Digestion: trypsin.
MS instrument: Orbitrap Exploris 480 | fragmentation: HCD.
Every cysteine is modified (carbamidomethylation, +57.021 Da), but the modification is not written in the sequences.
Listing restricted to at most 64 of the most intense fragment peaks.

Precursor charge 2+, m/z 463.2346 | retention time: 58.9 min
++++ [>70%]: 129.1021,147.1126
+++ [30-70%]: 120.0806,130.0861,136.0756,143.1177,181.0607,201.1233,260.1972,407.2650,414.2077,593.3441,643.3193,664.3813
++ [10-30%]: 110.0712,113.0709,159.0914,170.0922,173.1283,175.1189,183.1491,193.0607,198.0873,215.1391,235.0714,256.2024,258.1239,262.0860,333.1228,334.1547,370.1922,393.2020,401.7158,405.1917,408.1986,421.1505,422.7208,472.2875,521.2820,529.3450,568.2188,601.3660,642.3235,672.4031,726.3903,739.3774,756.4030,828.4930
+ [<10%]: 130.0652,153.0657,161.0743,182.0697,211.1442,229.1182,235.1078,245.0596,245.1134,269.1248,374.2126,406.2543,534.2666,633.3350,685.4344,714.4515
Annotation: y1-H2O 129.10; y1 147.11; F immonium 120.08; y1-NH3 130.09; y4 593.34; y5 664.38; y2 260.20; y3 407.27; b2 262.09; internal-AWF 405.19; b2-CH4SO 198.09; W immonium 159.09; b3 333.12; b2-NH3 245.06; b3-CH4SO 269.12
Interpretation: NM[Oxidation]AWFLK
Reliability: firm
Monoisotopic mass: 924.4528 Da; Precursor error: +2.0 ppm; Share of listed intensity explained: 42%; Cleavages seen: 5 of 6; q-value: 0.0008; Measured neutral mass: 924.455 Da